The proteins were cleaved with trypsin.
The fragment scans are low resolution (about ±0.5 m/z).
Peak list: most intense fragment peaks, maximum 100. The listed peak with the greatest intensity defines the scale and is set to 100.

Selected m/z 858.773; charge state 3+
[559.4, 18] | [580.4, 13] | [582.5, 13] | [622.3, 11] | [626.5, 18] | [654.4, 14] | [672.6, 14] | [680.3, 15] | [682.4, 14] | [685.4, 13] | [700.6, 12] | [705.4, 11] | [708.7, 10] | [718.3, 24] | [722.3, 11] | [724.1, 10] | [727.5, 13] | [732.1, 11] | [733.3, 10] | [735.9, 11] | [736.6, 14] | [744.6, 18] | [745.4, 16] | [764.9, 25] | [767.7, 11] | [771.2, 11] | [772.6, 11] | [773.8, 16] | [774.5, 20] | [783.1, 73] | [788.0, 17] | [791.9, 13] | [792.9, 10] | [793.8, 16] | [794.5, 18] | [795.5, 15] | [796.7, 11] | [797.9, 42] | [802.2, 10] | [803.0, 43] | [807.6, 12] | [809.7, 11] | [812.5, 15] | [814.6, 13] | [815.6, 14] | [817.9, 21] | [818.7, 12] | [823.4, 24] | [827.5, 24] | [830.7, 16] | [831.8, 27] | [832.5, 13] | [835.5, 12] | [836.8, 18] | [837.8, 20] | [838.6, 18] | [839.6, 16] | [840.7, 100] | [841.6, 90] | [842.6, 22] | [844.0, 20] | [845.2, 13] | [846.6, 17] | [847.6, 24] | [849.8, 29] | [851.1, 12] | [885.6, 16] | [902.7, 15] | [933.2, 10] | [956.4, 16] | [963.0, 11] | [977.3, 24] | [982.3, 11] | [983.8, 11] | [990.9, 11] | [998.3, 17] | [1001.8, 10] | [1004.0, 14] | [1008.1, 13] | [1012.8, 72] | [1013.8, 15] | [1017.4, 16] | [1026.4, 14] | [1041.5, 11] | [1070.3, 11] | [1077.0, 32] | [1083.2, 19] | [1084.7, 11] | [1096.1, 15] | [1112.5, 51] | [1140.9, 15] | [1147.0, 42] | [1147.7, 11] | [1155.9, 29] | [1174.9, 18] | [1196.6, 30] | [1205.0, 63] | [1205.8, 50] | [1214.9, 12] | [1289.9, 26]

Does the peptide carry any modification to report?
Yes, list oxidation on M8.

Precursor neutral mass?
2573.297 Da, from (m/z − 1.00728) × 3.

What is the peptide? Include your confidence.
* GDNPNKPM(+15.99)NPLITGVFGAIAGAASVF	fairly confident, 95%

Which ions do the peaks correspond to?
y7	622.3
y22++	1096.1
b14++	733.3
b15++ +V	783.1
b19++	977.3
b20++ +A	1012.8
b22++ +GA	1077.0
b23++ +A	1112.5
b25++ +SV	1205.0